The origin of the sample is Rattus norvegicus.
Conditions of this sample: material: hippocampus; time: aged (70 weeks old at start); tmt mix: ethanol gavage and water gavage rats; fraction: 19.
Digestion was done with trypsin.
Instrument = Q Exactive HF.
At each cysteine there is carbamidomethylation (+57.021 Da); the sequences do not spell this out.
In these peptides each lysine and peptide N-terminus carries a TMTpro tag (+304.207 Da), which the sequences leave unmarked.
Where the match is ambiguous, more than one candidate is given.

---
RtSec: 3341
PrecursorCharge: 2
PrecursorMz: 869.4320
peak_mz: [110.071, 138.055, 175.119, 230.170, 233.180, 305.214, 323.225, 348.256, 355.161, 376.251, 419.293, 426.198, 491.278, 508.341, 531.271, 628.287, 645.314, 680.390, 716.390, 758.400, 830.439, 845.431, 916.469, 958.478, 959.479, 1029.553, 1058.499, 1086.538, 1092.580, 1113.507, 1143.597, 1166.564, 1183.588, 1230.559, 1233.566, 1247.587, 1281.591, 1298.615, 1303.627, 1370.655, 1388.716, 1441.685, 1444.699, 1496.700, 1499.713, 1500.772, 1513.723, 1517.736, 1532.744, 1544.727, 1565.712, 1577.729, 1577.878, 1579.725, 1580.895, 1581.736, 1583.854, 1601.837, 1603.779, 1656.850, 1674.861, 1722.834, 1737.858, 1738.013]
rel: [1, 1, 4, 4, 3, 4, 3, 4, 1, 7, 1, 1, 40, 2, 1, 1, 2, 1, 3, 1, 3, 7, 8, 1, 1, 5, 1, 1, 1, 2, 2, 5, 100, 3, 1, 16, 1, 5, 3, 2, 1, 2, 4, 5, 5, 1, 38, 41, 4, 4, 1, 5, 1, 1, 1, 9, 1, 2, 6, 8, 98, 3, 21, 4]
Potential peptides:
#1 ADPQEAINCLM[+15.9949]R | 99%
Mods: oxidation on M11; Formula: C65[13C]7H121N19[15N]2O24S2; Mass error: -0.9 ppm; Bond coverage: 9 of 11; Protein: Alpha-soluble NSF attachment protein (Napa, P54921); Residues: 95-106; Neutral mass: 1736.849 Da
Identified fragments:
- 1183.59: y10-CH4SO
- 491.28: b2
- 1737.86: parent
- 1247.59: y10
- 916.47: b6
- 845.43: b5
- 376.25: b1
- 1298.62: y11-CH4SO
- 1029.55: b7
- 175.12: y1
- 348.26: a1
- 305.21: cleaved tag
- 1303.63: b9
- 716.39: b4
- 1230.56: y10-NH3
- 1143.60: b8
- 645.31: y5-CH4SO
- 758.40: y6-CH4SO
- 959.48: y8-CH4SO isotope
- 1086.54: y9-CH4SO
- 531.27: y4-CH4SO
- 958.48: y8-CH4SO